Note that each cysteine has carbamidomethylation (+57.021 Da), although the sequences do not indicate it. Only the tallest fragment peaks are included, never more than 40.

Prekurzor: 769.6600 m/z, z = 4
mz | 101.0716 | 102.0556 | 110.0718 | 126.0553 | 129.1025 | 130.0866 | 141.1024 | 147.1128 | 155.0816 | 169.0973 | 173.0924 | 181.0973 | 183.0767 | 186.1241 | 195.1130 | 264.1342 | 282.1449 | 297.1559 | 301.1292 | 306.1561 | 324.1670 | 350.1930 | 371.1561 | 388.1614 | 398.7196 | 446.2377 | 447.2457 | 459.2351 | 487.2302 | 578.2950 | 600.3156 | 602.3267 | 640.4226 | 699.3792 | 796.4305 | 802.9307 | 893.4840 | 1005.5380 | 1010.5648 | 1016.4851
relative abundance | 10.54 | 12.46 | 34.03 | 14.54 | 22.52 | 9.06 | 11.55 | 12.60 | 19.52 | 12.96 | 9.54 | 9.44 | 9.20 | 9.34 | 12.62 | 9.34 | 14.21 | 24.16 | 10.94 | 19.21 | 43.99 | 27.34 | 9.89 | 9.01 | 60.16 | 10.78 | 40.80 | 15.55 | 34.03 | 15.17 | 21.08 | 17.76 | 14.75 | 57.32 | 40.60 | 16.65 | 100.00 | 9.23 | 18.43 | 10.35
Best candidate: VSHYIINSSGPRPPVPPSPAQPPPGVSPSR selected as M+1 (prob. 0.90)
Modified residues: none; Theoretical neutral mass: 3073.6098 Da; Protein: Adapter molecule crk (CRK, P46108); Position in protein: 57-86; Organism: Homo sapiens; Observed mass: 3074.611 Da (M+1 peak)
Fragment ions: immonium Q 101.0716 | immonium H 110.0718 | int GP 155.0816 | b2-H2O 169.0973 | int PP 195.1130 | int PPS-H2O 264.1342 | int PPS 282.1449 | int PAQ 297.1559 | int HY 301.1292 | b3-H2O 306.1561 | b3 324.1670 | y7 2+ 350.1930 | int SHY 388.1614 | y8 2+ 398.7196 | y4 446.2377 | y9 2+ 447.2457 | a4 459.2351 | b4 487.2302 | b11 2+ 578.2950 | b5 600.3156 | y6 602.3267 | y7 699.3792 | y8 796.4305 | b15 2+ 802.9307 | y9 893.4840

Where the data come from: This one is from Homo sapiens. Conditions of this sample: strain: HUVEC (primary human umbilical vein endothelial cells); material: endothelial cells; treatment: interleukin 1-beta; extract: cytoplasmic fraction; method: Q Exactive, data-dependent acquisition, label-free. The digesting enzyme was trypsin. The peptide ions were fragmented by HCD.